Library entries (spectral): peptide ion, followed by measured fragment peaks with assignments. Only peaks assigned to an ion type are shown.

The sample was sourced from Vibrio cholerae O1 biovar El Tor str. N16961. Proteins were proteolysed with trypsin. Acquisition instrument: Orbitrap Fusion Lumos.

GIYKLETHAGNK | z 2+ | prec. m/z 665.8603
110.072  62 <immonium H>, 129.102  100 <y1-H2O>, 130.086  20 <y1-NH3>, 136.076  51 <immonium Y>
143.118  31 <a2>, 147.113  47 <y1>, 261.156  37 <y2>, 389.214  16 <y4>
580.813  32 <y10^2>, 627.323  17 <y6>, 656.850  33 <precursor-H2O^2>, 657.352  52 <precursor-NH3^2>
756.370  33 <y7>, 869.449  74 <y8>, 997.536  32 <y9>
Confidence in the match: 99%

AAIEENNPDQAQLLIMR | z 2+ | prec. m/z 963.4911
175.119  30 <y1>, 256.166  13 <b3>, 306.160  20 <y2>, 419.245  19 <y3>
532.326  11 <y4>, 773.469  11 <y6>, 844.504  12 <y7>, 972.573  30 <y8>
1087.583  11 <y9>, 1184.647  100 <y10>, 1298.695  21 <y11>, 1412.729  13 <y12>
1413.723  17 <y12 M+1>
Confidence in the match: 99%

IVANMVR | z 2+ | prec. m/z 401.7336
158.092  6 <y1-NH3>, 175.119  33 <y1>, 185.165  52 <a2>, 186.088  6 <AN internal>
213.160  11 <b2>, 257.162  4 <y2-NH3>, 274.188  7 <y2>, 317.127  6 <ANM internal>
388.202  4 <y3-NH3>, 405.226  4 <y3>, 519.271  12 <y4>, 590.308  100 <y5>
689.376  33 <y6>
Confidence in the match: 99%

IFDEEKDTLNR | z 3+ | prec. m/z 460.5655
120.081  100 <immonium F>, 175.119  27 <y1>, 197.129  15 <TL-H2O internal>, 215.139  23 <TL internal>
233.164  45 <a2>, 235.107  18 <FD-CO internal>, 245.076  20 <DE internal>, 263.103  27 <FD internal>
289.162  15 <y2>, 392.145  14 <FDE internal>, 402.246  15 <y3>, 429.228  18 <y7-H2O^2>
438.233  14 <y7^2>, 493.749  35 <y8-H2O^2>, 502.755  16 <y8^2>, 503.297  49 <y4>
551.758  12 <y9-NH3^2>, 560.267  81 <y9^2>, 618.321  87 <y5>, 633.802  96 <y10^2>
746.416  47 <y6>, 875.459  34 <y7>, 1004.500  14 <y8>
Confidence in the match: 99%